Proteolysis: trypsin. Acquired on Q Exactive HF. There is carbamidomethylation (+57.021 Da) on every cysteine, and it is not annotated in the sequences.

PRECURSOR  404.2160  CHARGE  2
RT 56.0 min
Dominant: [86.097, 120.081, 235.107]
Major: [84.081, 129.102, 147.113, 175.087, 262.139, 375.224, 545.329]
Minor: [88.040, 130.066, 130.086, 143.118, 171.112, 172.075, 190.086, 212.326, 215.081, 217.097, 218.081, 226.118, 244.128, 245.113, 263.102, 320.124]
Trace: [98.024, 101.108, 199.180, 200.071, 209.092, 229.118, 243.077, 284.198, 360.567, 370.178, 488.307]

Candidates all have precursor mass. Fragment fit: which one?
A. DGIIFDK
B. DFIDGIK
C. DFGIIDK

C = DFGIIDK.

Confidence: confident
Peak assignments: 235.107 -> a2 | 120.081 -> F immonium | 86.097 -> L/I immonium | 262.139 -> y2 | 147.113 -> y1 | 545.329 -> y5 | 129.102 -> y1-H2O | 84.081 -> K-NH3 immonium | 375.224 -> y3 | 130.086 -> y1-NH3 | 143.118 -> int(GI-CO) | 171.112 -> int(GI) | 88.040 -> a1 | 263.102 -> b2 | 244.128 -> y2-H2O | 320.124 -> b3 | 245.113 -> y2-NH3 | 229.118 -> int(ID) | 488.307 -> y4 | 284.198 -> int(GII) | 101.108 -> K immonium